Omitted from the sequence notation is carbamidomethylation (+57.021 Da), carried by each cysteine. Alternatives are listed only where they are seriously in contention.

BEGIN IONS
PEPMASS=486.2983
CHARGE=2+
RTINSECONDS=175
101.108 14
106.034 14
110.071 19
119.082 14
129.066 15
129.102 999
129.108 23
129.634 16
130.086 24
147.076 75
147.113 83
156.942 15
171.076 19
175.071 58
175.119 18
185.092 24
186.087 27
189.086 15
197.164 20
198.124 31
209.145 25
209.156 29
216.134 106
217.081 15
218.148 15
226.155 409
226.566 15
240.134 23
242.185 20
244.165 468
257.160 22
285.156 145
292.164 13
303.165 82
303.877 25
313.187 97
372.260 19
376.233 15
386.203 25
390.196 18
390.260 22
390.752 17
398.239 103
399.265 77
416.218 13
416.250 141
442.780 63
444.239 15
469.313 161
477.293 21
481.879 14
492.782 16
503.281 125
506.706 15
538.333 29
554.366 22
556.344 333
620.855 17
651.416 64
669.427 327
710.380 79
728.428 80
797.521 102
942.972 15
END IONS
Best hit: SSKLSPKPK, probability 0.99
Modified residues: none
Molecular formula: C43H78N12O13
Precursor mass error: +0.9 ppm
Share of listed intensity explained: 87%
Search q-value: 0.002
Protein: Myomesin-1 (MYOM1, P52179)
Location: 109-117
Marked peaks: 147.113 y1; 244.165 y2; 372.260 y3; 469.313 y4; 556.344 y5; 669.427 y6; 797.521 y7; 399.265 y7++; 442.780 y8++; 175.071 b2; 303.165 b3; 416.250 b4; 503.281 b5; 728.428 b7; 129.102 y1-H2O; 130.086 y1-NH3; 226.155 y2-H2O; 538.333 y5-H2O; 651.416 y6-H2O; 390.260 y7-H2O++; 390.752 y7-NH3++; 285.156 b3-H2O; 398.239 b4-H2O; 147.076 a2; 477.293 precursor-H2O++; 185.092 int(SP); 198.124 int(SK-H2O); 216.134 int(SK); 242.185 int(KL); 313.187 int(SPK); 101.108 Imm-K

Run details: The sample originates from Homo sapiens. Recorded for this sample: material: right atrium biopsy; clinical group: mitral valve regurgitation; fraction: 11. Digest: trypsin. Acquisition: HCD on Q Exactive.